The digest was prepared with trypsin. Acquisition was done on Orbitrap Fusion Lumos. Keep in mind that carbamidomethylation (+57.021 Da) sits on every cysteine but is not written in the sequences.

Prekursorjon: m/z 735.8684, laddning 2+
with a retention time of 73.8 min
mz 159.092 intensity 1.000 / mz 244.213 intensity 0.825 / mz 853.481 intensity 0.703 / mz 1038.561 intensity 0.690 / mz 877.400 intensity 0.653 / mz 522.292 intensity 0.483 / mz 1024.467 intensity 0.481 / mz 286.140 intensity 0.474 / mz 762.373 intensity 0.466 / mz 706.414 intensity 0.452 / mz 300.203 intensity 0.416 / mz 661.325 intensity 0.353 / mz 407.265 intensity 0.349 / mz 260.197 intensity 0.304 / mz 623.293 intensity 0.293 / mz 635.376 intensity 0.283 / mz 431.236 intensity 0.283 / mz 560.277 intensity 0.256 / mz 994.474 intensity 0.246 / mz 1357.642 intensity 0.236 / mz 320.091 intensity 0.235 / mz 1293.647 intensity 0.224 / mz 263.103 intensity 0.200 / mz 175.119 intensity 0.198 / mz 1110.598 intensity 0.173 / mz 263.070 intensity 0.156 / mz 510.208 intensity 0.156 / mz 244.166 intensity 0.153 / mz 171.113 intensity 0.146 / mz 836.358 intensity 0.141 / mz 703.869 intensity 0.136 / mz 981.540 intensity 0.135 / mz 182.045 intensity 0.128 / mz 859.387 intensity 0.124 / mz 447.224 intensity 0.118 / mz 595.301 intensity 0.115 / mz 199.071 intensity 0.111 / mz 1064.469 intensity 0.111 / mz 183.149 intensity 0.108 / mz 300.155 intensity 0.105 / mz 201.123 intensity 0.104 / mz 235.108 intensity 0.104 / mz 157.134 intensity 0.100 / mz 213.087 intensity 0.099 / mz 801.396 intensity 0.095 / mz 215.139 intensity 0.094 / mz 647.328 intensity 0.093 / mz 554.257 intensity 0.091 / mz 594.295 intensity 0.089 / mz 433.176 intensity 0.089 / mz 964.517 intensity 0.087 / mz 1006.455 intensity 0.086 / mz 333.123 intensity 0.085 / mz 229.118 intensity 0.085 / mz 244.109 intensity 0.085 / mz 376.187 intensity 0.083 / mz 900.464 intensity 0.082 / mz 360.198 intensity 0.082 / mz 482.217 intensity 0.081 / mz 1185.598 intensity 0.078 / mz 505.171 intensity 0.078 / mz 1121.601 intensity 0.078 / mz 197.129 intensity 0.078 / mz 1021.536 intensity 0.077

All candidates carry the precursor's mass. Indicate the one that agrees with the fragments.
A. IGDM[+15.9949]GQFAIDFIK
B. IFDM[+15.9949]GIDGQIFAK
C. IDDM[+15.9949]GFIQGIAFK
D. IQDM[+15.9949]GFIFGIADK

Choice A, IGDM[+15.9949]GQFAIDFIK.

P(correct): 99%
Fragment matches:
- 853.48: y7
- 1038.56: y9
- 522.29: y4
- 286.14: b3
- 706.41: y6
- 407.27: y3
- 260.20: y2
- 635.38: y5
- 1357.64: y12
- 320.09: int. GDM[+15.9949]
- 1293.65: y12-CH4SO
- 171.11: b2
- 836.36: b8
- 703.87: precursor-CH4SO²⁺
- 981.54: y8
- 447.22: int. FAID
- 1064.47: b10
- 300.16: int. AID
- 554.26: b6-CH4SO
- 433.18: b4
- 964.52: y8-NH3
- 333.12: int. M[+15.9949]GQ
- 376.19: int. IDF
- 1185.60: y10
- 1121.60: y10-CH4SO
- 1021.54: y9-NH3